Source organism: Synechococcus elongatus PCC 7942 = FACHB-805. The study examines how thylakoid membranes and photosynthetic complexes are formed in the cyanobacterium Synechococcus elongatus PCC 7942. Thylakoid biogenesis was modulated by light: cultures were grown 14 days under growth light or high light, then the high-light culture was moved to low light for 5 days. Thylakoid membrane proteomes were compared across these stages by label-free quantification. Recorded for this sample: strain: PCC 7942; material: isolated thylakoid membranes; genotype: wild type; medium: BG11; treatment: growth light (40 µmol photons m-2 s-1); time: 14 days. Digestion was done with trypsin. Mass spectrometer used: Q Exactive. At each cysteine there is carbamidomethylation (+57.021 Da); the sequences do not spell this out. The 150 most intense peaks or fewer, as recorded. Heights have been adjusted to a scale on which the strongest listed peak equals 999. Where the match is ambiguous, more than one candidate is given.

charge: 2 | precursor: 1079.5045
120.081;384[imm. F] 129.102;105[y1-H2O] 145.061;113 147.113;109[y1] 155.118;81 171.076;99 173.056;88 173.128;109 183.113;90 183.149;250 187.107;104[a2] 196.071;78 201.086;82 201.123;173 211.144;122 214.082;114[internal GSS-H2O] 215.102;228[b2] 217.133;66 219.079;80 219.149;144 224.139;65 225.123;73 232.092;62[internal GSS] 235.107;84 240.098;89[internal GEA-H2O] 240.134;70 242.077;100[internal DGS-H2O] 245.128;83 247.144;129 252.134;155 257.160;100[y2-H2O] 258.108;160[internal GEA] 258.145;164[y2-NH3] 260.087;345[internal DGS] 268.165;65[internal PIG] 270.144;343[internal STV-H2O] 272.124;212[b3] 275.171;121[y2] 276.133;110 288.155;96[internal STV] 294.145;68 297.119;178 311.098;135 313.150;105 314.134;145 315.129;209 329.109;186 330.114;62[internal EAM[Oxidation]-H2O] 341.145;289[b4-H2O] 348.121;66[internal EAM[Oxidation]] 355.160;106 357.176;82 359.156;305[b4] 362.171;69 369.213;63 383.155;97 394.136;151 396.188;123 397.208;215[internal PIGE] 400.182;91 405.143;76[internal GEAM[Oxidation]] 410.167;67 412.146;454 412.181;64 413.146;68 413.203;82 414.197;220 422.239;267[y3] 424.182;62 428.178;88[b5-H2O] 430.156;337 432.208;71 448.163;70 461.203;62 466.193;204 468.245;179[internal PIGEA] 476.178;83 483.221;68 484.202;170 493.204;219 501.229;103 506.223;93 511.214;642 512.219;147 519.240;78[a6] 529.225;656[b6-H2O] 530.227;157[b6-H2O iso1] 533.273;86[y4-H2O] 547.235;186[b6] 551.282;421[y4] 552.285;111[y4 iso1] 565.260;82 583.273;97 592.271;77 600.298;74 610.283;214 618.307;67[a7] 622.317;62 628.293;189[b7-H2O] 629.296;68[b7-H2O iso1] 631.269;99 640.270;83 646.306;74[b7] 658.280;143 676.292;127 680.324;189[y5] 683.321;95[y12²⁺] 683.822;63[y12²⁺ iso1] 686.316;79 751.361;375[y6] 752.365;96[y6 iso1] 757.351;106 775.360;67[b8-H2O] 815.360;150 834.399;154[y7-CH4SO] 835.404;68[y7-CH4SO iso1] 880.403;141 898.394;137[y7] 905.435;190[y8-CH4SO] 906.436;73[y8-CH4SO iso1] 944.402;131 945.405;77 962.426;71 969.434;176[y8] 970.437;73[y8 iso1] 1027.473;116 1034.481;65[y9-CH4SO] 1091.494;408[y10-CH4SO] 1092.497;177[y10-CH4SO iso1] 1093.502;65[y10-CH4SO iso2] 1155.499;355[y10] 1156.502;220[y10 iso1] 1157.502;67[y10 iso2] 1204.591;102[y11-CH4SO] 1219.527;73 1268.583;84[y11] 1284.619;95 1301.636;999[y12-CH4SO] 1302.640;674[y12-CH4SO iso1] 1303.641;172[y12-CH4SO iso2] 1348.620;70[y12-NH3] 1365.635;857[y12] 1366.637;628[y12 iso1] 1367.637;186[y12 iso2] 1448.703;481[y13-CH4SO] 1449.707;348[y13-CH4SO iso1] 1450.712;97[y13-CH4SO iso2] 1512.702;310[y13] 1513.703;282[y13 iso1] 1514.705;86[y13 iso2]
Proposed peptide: VDGSSTVFPIGEAM[Oxidation]AEEFQK
Posterior probability: 0.99
Molecular formula: C94H144N22O34S; Calculated monoisotopic mass: 2156.9936 Da; Mass error: +0.4 ppm; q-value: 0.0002; From protein: Phosphate-binding protein (Synpcc7942_2444, Q31KE5); Location: 43-62; Species: Synechococcus elongatus